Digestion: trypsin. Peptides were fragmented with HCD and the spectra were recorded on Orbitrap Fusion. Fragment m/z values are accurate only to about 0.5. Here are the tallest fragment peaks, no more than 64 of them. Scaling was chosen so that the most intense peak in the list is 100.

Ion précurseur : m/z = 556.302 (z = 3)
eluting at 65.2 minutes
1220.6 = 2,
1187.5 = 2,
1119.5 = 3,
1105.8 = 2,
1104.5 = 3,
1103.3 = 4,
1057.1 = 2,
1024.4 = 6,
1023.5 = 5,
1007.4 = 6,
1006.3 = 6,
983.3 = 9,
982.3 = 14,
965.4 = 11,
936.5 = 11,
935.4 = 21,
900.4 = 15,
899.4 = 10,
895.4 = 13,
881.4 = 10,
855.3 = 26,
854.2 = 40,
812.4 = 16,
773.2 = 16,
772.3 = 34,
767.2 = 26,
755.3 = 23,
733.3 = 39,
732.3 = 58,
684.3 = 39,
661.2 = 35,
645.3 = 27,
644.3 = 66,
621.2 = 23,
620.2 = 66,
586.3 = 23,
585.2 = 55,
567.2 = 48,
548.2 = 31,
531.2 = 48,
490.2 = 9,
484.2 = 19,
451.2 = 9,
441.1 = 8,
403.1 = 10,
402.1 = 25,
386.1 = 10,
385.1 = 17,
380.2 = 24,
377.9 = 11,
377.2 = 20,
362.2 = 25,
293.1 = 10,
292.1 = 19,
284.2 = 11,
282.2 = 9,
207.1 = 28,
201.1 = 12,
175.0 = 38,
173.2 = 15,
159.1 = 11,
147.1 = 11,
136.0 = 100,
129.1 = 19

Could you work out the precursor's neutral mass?
With 1.00728 as the proton mass, (m/z − 1.00728) × 3 = 1665.884 Da.

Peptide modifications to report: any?
No.

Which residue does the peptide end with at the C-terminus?
Arginine, symbol R.

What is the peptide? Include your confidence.
HLEPALAYQLELNR, probability 0.99

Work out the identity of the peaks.
immonium Y	136.0
y1+	175.0
b3-H2O+	362.2
b3+	380.2
y3-NH3+	385.1
y3+	402.1
y4+	531.2
b5+	548.2
y5+	644.3
y5+ isotope	645.3
b6+	661.2
b7+	732.3
y6-NH3+	755.3
y6+	772.3
y6+ isotope	773.2
b8+	895.4
y7+	935.4
y7+ isotope	936.5
b9+	1023.5
y9+	1119.5

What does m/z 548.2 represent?
The peak at m/z 548.2 comes from b5+, that is, the first 5 residues (HLEPA), charge 1+.

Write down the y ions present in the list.
y1, y3, y4, y5, y6, y7 and y9.